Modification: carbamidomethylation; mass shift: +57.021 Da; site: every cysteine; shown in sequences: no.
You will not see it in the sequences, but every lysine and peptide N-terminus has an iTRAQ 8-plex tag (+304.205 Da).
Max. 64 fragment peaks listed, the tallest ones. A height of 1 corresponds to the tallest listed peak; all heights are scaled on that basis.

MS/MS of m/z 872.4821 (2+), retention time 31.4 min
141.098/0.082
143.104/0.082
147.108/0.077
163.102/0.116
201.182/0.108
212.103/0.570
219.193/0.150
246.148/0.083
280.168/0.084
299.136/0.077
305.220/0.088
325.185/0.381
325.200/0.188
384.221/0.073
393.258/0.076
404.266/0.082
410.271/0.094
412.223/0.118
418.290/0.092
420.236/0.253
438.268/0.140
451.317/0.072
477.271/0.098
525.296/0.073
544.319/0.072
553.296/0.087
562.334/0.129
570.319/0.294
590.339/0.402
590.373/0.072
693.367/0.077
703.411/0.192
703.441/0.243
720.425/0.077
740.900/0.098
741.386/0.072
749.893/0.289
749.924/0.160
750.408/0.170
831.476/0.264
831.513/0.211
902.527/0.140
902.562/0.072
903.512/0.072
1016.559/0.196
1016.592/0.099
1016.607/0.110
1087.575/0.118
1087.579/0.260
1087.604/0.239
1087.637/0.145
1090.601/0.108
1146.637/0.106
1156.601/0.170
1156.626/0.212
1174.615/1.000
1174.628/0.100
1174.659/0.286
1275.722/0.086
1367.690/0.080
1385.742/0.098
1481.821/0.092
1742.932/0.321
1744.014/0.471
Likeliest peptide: DGLLQANASPNLLN, 99%
PTMs: only the fixed ones; Chemical formula: C68[13C]7H126N21[15N]O25; Calculated monoisotopic mass: 1742.9470 Da; Intensity explained: 31%; Bond coverage: 10 of 13; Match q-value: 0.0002; From protein: Band 7 domain-containing protein (Ahy_A04g017727, A0A445DBZ0); Protein positions: 631-644; Organism: Arachis hypogaea; Order not shown by the fragments: G2-L3, P10-N11, L13-N14
Peaks accounted for:
y2 246.148
internal-PNL 325.185
b1 420.236
internal-PNLL 438.268
y5-NH3 553.296
y5 570.319
b3 590.339
b4 703.441
b5 831.476
b6 902.527
b7 1016.559
b8 1087.604
a9 1146.637
b9-H2O 1156.626
b9 1174.628
b11-H2O 1367.690
b11 1385.742

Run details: This one is from Arachis hypogaea. Conditions of this sample: run type: fraction series; material: shell; extract: high-pH reversed-phase peptide fraction; itraq channels: mixed treatment conditions. Peptides were produced with trypsin as the protease. The experiment used TripleTOF 5600 as its mass spectrometer.